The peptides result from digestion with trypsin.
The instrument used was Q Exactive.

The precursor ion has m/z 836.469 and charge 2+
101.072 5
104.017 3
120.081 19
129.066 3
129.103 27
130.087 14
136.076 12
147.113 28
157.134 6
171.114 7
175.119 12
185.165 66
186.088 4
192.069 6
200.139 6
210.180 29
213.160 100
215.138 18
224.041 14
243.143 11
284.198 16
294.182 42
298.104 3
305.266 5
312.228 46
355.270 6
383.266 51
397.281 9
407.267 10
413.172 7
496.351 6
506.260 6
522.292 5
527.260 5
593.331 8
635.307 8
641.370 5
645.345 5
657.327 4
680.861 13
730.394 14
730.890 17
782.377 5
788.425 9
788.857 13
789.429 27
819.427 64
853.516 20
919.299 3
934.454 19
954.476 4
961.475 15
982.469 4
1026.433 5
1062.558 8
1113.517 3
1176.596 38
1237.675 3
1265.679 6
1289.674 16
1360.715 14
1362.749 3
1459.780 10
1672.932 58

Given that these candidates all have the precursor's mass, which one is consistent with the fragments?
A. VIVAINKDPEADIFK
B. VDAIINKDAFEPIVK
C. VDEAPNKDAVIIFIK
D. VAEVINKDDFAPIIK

It's A: VIVAINKDPEADIFK. Match counts for b and y ions: 21 for A, 1 for B, 3 for C and 2 for D.

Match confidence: secure, 99%
Identified fragments: 147.113 (y1), 294.182 (y2), 407.267 (y3), 522.292 (y4), 593.331 (y5), 819.427 (y7), 934.454 (y8), 1062.558 (y9), 1176.596 (y10), 1289.674 (y11), 645.345 (y11^2+), 1360.715 (y12), 680.861 (y12^2+), 1459.780 (y13), 730.394 (y13^2+), 213.160 (b2), 312.228 (b3), 383.266 (b4), 496.351 (b5), 853.516 (b8), 1265.679 (b12), 129.103 (y1-H2O), 130.087 (y1-NH3), 185.165 (a2), 355.270 (a4), 1237.675 (a12), 171.114 (int VA), 284.198 (int IVA), 397.281 (int IVAI), 120.081 (imm(F)), 730.890 (y13^2+ M+1)